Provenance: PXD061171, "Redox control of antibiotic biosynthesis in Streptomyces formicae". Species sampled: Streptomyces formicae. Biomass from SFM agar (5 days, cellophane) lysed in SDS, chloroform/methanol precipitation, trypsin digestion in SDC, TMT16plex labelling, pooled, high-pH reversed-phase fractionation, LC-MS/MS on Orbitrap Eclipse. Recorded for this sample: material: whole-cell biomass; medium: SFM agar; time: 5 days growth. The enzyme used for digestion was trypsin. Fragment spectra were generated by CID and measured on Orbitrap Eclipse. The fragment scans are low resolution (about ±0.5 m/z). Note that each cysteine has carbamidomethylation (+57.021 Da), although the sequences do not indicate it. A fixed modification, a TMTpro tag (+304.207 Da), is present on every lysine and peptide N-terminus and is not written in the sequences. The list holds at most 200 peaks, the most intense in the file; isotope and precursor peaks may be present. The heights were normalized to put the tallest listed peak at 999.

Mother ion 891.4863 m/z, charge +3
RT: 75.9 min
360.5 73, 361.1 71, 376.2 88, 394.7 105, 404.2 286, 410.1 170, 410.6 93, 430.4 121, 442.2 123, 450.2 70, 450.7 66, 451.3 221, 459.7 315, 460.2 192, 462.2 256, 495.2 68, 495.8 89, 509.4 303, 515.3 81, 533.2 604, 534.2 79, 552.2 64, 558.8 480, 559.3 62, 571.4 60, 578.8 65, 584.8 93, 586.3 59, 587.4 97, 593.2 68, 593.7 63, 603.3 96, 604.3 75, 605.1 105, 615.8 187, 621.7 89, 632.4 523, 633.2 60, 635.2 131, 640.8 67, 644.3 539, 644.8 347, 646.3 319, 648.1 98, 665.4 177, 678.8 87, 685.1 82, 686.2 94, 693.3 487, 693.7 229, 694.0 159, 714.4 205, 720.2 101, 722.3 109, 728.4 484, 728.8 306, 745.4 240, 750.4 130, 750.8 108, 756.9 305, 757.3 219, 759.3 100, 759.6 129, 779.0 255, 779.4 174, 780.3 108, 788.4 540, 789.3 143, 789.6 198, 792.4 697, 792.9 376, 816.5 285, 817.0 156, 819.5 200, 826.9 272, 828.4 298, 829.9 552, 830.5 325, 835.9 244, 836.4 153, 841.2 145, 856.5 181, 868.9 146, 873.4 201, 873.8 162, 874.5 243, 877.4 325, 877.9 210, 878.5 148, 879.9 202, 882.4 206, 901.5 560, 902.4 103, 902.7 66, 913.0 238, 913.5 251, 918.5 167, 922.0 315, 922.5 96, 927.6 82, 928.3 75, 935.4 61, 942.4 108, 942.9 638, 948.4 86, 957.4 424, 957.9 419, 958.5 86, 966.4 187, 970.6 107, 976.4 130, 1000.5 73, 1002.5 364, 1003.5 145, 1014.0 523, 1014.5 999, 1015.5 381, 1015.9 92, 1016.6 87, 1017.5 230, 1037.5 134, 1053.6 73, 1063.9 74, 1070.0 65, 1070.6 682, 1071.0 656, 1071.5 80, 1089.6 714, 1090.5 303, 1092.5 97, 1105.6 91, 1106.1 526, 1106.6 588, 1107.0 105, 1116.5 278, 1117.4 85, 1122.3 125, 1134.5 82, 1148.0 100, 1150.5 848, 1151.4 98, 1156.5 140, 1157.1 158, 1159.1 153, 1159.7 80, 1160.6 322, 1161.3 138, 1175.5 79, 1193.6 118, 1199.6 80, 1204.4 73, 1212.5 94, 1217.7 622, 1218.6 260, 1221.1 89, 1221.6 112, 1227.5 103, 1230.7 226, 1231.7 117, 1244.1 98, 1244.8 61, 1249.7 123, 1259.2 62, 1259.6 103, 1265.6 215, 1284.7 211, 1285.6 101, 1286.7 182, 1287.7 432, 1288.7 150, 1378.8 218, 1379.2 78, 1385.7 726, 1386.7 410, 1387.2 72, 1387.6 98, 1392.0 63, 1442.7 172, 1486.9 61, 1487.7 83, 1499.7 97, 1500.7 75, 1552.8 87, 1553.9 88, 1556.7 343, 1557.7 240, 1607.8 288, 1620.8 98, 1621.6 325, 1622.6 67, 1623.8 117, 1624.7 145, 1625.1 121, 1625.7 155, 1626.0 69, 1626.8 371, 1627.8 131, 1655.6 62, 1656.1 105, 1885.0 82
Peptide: HYDVVVVGGGPAGASTAALLATEGR
Confidence: near certain, 99%
Formula: C111[13C]7H191N31[15N]2O37; Calculated mass: 2671.4254 Da; Error: +4.4 ppm; Backbone bonds with an ion: 22 of 24; Protein's organism: Streptomyces formicae; Measured neutral mass: 2671.437 Da; Stretches of unproven order: Y2-V4
Matched peaks: b19++ 1014.5, y15 1385.7, y11 1089.6, b14++ 792.4, b20++ 1070.6, y13 1217.7, y5 533.2, b21++ 1106.6, y9 901.5, y15++ 693.3, b12++ 728.4, b7++ 558.8, b10 1287.7, b18++ 957.4, y15 iso1 1386.7, y10 1002.5, y14++ 644.8, y18 1556.7, y8 830.5, y12 1160.6, y6 646.3, b5++ 459.7, b17++ 922.0, b13++ 756.9, b6++ 509.4, y11 iso1 1090.5, y19++ 828.4, y13 iso1 1218.6, y4 462.2, y18++ 779.0, b15++ 835.9, y18 iso1 1557.7, b6 1017.5, b9 1230.7, b4 or y19-H2O++ 819.5, b9++ 615.8, y16 1442.7, b5 918.5, y10 iso1 1003.5, y17++ 750.4, b1 442.2, b24++ 1249.7, b9 iso1 1231.7, a10 1259.6, y9 iso1 902.4, b2-H2O or b8++ 587.4, y17 1499.7, b23++ 1221.1, y21++ 927.6, y5-H2O 515.3, y5 iso1 534.2, y17 iso1 1500.7, y3 361.1